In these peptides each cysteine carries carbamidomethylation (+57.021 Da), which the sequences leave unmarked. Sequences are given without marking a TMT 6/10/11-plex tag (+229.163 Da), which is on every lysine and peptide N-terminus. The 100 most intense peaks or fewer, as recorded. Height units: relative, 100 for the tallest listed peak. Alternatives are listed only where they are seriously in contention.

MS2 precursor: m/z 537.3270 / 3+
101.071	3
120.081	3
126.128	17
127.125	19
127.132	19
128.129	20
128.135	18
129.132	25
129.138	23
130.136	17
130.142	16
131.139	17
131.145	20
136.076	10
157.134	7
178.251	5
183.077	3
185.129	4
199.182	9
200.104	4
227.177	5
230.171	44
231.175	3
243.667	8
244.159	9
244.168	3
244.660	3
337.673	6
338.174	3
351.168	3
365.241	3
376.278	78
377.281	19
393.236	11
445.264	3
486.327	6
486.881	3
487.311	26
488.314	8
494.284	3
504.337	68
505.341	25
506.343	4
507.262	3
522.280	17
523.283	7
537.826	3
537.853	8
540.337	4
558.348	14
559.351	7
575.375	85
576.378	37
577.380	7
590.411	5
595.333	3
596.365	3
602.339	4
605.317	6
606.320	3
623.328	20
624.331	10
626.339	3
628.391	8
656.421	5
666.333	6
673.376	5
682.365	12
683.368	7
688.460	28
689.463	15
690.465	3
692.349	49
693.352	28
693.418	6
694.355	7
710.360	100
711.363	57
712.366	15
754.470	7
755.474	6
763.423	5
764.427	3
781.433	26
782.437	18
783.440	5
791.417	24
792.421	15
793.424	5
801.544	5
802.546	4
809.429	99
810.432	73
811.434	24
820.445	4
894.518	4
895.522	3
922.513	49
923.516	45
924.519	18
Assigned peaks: y(1) +K = 376.28; y(2) +Q = 504.34; y(3) +A = 575.38; y(4) +L = 688.46; y(5) +L = 801.54; b(1) +Y = 393.24; b(2) +E = 522.28; b(3) +T = 623.33; b(4) +S = 710.36; b(5) +V = 809.43; b(6) +L = 922.51; y(2)-H2O = 486.33; y(2)-NH3 = 487.31; y(2)-NH3²⁺ = 244.16; y(3)-NH3 = 558.35; b(3)-H2O = 605.32; b(4)-H2O = 692.35; b(5)-H2O = 791.42; a(1) = 365.24; a(2) = 494.28; a(3) = 595.33; a(4) = 682.37; a(5) = 781.43; a(6) = 894.52; LA-CO internal = 157.13; LA internal = 185.13; LL-CO internal = 199.18; AQ internal = 200.10; LL internal = 227.18; Imm-Q = 101.07; Imm-Y = 136.08; tag ion = 230.17; tag reporter = 126.13; tag reporter = 127.13; tag reporter = 127.13; tag reporter = 128.13; tag reporter = 128.14; tag reporter = 129.13; tag reporter = 129.14; tag reporter = 130.14; tag reporter = 130.14; tag reporter = 131.14; tag reporter = 131.15; tag ion+i = 231.18; y(2)-NH3²⁺+i = 244.66; y(1)+i = 377.28; y(2)-NH3+i = 488.31; y(2)+i = 505.34; y(2)+2i = 506.34; b(2)+i = 523.28; y(3)-NH3+i = 559.35; y(3)+i = 576.38; y(3)+2i = 577.38; b(3)-H2O+i = 606.32; b(3)+i = 624.33; a(4)+i = 683.37; y(4)+i = 689.46; y(4)+2i = 690.47; b(4)-H2O+i = 693.35; b(4)-H2O+2i = 694.36; b(4)+i = 711.36; b(4)+2i = 712.37; a(5)+i = 782.44; a(5)+2i = 783.44; b(5)-H2O+i = 792.42; b(5)-H2O+2i = 793.42; y(5)+i = 802.55; b(5)+i = 810.43; b(5)+2i = 811.43; a(6)+i = 895.52; b(6)+i = 923.52; b(6)+2i = 924.52
Peptide call: YETSVLLAQK
Probability: 0.99
Lower-ranked matches: -
Modified residues: only the fixed ones | Theoretical neutral mass: 1608.9493 Da | Error: +6.2 ppm | Matched intensity: 92% | Backbone bonds with an ion: 9 of 9 | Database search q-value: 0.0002 | Taxon: Desulfitobacterium hafniense | Precursor neutral mass: 1608.959 Da | Order taken from the database: none

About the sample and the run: In terms of species, the sample is from Desulfitobacterium hafniense DCB-2. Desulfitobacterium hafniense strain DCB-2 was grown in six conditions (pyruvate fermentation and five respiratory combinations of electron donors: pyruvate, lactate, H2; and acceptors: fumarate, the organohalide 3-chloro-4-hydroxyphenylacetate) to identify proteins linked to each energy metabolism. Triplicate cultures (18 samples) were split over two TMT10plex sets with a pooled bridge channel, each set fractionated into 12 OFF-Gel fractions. The sample: strain: DCB-2; material: cells; extract: OFF-Gel peptide fraction; fraction: 07. Proteins were proteolysed with trypsin. Instrument: Orbitrap Fusion Lumos (fragmentation by HCD).